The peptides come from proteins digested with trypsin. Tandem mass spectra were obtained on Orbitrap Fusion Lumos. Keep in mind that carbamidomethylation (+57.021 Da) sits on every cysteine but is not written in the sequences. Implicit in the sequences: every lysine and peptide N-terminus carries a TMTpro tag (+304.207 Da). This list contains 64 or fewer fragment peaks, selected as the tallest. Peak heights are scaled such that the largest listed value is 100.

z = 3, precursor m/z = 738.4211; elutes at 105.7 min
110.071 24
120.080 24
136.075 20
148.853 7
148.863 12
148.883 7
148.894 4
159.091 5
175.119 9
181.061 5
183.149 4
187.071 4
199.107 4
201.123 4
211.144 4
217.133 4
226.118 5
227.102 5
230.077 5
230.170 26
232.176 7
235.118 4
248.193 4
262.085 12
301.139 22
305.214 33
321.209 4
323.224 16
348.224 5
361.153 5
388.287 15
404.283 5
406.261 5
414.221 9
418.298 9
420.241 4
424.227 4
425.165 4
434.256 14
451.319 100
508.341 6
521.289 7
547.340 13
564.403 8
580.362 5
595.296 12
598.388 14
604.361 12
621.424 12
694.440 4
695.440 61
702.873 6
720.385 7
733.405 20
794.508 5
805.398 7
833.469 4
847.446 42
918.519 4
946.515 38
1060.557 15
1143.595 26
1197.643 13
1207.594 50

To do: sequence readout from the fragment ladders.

Since the precursor at m/z 738.4211 has charge 3+, its neutral mass is 2212.241 Da.

For the y series, read from the C-terminus and start from water plus a proton (19.018):
y1 451.319: +432.301 = K(+304.21)
y2 598.388: +147.069 = F
y3 695.440: +97.052 = P
y4 794.508: +99.068 = V
Between the last y ion and the whole peptide (MH+): 1418.74 = an unassigned stretch

The b series is read from the N-terminus and starts from a proton (1.007):
b1 434.256: +433.249 = E with the terminal +304.21
b2 547.340: +113.084 = L/I
b3 604.361: +57.021 = G
b4 733.405: +129.044 = E
b5 847.446: +114.041 = N
b6 946.515: +99.069 = V
b7 1060.557: +114.042 = N
b8 1207.594: +147.037 = M(+15.99)

Across the two ladders, b 1207.594 to the complement of y 794.508: 212.15 = a gap that fits L/I + V (order open)

These singly charged ions give only part of the sequence: ELGENVNM[+15.9949]<212.15>VPFK. Any L could be I.

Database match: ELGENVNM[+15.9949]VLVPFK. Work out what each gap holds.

212.15 = VL (calculated 212.152)
Its calculated mass is 2212.242 Da, and the precursor gives 2212.241.

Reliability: very high
Fragment matches: imm F at 120.080 | internal GE at 187.071 | internal NM[+15.9949] at 262.085 | cleaved tag at 305.214 | y(3)++ at 348.224 | internal VNM[+15.9949] at 361.153 | a(1)+ at 406.261 | b(1)+ at 434.256 | y(1)+ at 451.319 | b(2)+ at 547.340 | y(2)+ at 598.388 | b(3)+ at 604.361 | y(3)+ at 695.440 | b(4)+ at 733.405 | y(4)+ at 794.508 | b(5)+ at 847.446 | a(6)+ at 918.519 | b(6)+ at 946.515 | b(7)+ at 1060.557 | b(8)-CH4SO+ at 1143.595 | b(8)+ at 1207.594